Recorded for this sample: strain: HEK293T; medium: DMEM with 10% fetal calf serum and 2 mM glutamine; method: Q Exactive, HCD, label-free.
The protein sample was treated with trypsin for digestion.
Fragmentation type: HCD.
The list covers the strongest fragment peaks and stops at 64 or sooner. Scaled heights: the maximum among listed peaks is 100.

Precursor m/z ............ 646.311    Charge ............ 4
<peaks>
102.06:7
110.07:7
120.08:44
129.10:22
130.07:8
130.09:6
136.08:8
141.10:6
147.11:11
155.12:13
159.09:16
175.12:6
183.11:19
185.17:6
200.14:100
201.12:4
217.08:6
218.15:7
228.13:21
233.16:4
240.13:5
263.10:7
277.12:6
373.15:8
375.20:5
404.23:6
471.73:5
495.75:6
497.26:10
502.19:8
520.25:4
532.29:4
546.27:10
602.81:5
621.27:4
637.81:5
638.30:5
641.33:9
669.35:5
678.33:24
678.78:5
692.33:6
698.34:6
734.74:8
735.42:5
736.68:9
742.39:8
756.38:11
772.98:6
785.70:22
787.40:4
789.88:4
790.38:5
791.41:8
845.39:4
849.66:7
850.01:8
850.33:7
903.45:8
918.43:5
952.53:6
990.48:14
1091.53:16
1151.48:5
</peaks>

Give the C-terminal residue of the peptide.
Residue: lysine (K).

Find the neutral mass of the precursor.
2581.215 Da. Working: subtract the proton mass 1.00728 from the m/z, then multiply by 4.

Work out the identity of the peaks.
147.11 [y1 +K]; 218.15 [y2 +A]; 404.23 [y3 +W]; 532.29 [y4 +Q]; 669.35 [y5 +H]; 756.38 [y6 +S]; 903.45 [y7 +F]; 990.48 [y8 +S]; 495.75 [y8++]; 1091.53 [y9 +T]; 546.27 [y9++]; 602.81 [y10++ +I]; 789.88 [y14++]; 918.43 [y16++ +EQ]; 698.34 [y18+++ +EK]; 736.68 [y19+++ +D]; 785.70 [y20+++ +F]; 228.13 [b2 +NL]; 375.20 [b3 +F]; 129.10 [y1-H2O]; 130.09 [y1-NH3]; 201.12 [y2-NH3]; 845.39 [y15-NH3++]; 200.14 [a2]; 217.08 [internal SE]; 263.10 [internal FD]; 102.06 [E immonium]; 110.07 [H immonium]; 120.08 [F immonium]; 159.09 [W immonium]; 790.38 [y14++ isotope]

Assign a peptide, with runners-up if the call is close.
NLFDEKEQGTSEITSFSHQWAK (99%)

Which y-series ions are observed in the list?
y1, y2, y3, y4, y5, y6, y7, y8, y9, y10, y14, y16, y18, y19 and y20.